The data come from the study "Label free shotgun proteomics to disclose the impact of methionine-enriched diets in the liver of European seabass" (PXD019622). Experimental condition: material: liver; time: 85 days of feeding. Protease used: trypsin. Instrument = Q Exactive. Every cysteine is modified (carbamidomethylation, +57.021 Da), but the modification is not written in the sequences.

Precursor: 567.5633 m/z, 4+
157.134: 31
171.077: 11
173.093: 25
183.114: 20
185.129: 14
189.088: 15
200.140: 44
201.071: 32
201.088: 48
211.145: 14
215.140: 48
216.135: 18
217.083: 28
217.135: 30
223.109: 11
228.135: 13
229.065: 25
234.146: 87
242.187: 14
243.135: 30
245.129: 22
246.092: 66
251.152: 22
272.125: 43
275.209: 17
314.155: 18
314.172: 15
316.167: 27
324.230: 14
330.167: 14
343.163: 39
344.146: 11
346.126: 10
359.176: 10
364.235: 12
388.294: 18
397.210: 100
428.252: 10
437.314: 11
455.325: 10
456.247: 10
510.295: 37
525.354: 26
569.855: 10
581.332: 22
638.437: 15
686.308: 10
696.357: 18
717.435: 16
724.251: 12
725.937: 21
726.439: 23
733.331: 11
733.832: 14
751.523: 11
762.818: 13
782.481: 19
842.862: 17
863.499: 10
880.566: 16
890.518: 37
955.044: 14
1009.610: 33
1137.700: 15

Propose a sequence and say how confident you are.
MNLESEIEALKEELIHLKK (99%)

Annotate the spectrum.
275.209 [y2]; 388.294 [y3]; 525.354 [y4]; 638.437 [y5]; 751.523 [y6]; 880.566 [y7]; 1009.610 [y8]; 1137.700 [y9]; 725.937 [y12^2]; 782.481 [y13^2]; 890.518 [y15^2]; 955.044 [y16^2]; 246.092 [b2]; 359.176 [b3]; 229.065 [b2-NH3]; 314.172 [internal-IEA]; 330.167 [internal-LES]; 346.126 [internal-ESE]; 364.235 [internal-LIH]; 726.439 [y12^2 iso1]

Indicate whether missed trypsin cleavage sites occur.
2, C-terminal to K11 and K18.

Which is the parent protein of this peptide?
Keratin 18a, tandem duplicate 1 (LOC127377292, A0A8P4KAR8), residues 203 to 221.

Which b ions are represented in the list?
b2 and b3.